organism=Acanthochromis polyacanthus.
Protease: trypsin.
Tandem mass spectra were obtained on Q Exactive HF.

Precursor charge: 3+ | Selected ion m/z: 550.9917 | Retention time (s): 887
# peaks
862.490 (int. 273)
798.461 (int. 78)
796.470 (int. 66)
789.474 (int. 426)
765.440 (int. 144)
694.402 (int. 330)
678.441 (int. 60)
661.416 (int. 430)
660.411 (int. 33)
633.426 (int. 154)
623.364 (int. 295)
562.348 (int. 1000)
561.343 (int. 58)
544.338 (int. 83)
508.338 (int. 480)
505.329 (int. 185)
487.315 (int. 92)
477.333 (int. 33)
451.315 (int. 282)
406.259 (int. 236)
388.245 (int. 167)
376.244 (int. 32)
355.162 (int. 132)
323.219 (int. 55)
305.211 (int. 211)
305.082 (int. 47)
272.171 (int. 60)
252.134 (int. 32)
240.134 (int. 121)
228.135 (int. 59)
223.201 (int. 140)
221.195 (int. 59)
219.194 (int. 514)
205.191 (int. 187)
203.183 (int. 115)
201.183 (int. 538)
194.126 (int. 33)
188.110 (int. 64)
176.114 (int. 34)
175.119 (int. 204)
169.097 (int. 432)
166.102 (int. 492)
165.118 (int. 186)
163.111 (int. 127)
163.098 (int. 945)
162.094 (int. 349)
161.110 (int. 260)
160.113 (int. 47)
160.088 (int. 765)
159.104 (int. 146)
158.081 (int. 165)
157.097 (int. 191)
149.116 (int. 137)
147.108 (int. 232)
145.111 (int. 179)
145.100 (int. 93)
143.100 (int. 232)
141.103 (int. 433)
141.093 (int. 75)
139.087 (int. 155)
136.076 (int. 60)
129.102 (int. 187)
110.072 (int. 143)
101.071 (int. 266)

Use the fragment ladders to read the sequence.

For the precursor at m/z 550.9917 in charge state 3+, the neutral mass is 1649.953 Da.

y series, reading in from the C-terminus, initial value water plus a proton (19.018):
y1 451.315: +432.297 = K(+304.21)
y2 508.338: +57.023 = G
y3 623.364: +115.026 = D
y4 694.402: +71.038 = A
y5 765.440: +71.038 = A
y6 862.490: +97.050 = P
Gap between the last y ion and the whole peptide (MH+): 788.47 = an unread stretch

b fragments, read from the N-terminus, starting with one proton (1.007):
b1 406.259: +405.252 = T with the terminal +304.21
b2 505.329: +99.070 = V
b3 562.348: +57.019 = G
b4 661.416: +99.068 = V
b5 789.474: +128.058 = Q

Spectrum assigned to (itraq8)-TVGVQPAADGK(itraq8) (calc. 1649.956 Da).

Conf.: 99%
Peaks accounted for: 562.348 is b3 | 508.338 is y2 | 661.416 is b4 | 789.474 is b5 | 694.402 is y4 | 623.364 is y3 | 451.315 is y1 | 862.490 is y6 | 101.071 is immonium Q | 406.259 is b1 | 305.211 is cleaved tag | 505.329 is b2 | 633.426 is a4 | 765.440 is y5 | 355.162 is int(PAAD) | 240.134 is int(PAA) | 487.315 is b2-H2O | 544.338 is b3-H2O | 477.333 is a2